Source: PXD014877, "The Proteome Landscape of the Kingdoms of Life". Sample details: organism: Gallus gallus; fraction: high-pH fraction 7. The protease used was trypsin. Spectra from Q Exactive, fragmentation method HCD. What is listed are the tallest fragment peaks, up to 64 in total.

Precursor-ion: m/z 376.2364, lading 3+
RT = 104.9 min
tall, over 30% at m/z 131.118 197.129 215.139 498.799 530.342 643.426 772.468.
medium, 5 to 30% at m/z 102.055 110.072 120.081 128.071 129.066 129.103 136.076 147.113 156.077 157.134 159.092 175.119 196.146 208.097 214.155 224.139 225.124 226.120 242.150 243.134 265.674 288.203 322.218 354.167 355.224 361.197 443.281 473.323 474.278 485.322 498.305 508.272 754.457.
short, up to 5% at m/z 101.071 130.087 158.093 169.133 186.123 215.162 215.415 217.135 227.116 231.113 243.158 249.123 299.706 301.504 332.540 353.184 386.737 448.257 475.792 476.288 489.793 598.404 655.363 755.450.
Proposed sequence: LQIEIGK(+57.02)LR - moderate, 65%; LQIELGK(+57.02)LR - very weak, 25%
Precursor neutral mass: 1125.687 Da
Ion assignments for the first candidate: 101.07: imm Q | 102.06: imm E | 158.09: y1-NH3 | 175.12: y1 | 214.16: a2 | 215.14: int. IE-CO | 224.14: b2-H2O | 225.12: b2-NH3 | 242.15: b2 | 243.13: int. IE | 265.67: y4++ | 288.20: y2 | 322.22: y5++ | 386.74: y6++ | 443.28: y7++ | 473.32: y3 | 498.31: y8-H2O++ | 498.80: y8-NH3++ | 530.34: y4 | 643.43: y5 | 754.46: y6-H2O | 772.47: y6